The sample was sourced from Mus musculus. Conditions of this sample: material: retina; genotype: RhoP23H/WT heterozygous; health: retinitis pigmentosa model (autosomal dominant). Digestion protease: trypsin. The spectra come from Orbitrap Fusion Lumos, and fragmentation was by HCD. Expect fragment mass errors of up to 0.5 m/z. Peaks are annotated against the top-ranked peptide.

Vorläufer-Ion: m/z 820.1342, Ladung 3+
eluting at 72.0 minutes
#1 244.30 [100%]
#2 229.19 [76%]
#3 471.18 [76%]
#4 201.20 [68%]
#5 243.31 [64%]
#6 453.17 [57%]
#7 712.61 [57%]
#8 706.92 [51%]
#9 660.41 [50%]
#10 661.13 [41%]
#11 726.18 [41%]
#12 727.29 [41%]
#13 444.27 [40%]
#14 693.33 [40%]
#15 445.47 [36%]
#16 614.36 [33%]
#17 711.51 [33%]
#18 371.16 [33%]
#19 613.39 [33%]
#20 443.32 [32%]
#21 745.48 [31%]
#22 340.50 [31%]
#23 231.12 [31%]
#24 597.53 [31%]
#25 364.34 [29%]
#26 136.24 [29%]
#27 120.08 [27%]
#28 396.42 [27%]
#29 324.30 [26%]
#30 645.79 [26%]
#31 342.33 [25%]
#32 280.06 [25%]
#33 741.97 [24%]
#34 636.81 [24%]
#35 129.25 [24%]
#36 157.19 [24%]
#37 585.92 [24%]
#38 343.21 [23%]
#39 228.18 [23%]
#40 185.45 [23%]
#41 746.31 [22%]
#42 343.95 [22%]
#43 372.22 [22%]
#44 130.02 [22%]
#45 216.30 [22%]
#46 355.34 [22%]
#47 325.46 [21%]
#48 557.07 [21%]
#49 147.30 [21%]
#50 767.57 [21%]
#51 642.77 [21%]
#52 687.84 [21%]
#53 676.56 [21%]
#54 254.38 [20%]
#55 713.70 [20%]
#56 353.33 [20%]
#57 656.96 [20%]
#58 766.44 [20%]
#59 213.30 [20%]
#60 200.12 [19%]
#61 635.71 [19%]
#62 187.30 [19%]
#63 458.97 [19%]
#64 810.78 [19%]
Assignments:
| m/z | ion |
|---|---|
| 120.08 | imm. F |
| 147.30 | y(1) |
| 201.20 | a(2) |
| 229.19 | b(2) |
| 244.30 | y(2) |
| 324.30 | b(3)-H2O |
| 342.33 | b(3) |
| 443.32 | y(4) |
| 471.18 | b(4) |
| 613.39 | y(6) |
| 693.33 | b(12)++ |
| 706.92 | y(13)++ |
| 766.44 | b(13)++ or y(14)-H2O++ |
Best match: EVIELPVKHPELFEALGIAQPK picked at isotope +1
Certainty: good, 90%
Other contenders: none close
PTMs: none | Explained intensity: 29% | Protein's organism: Mus musculus | Observed mass: 2457.381 Da (M+1 peak) | Order taken from the database: E1-V2, L5-H9, P10-L12, F13-L16, G17-I18, A19-Q20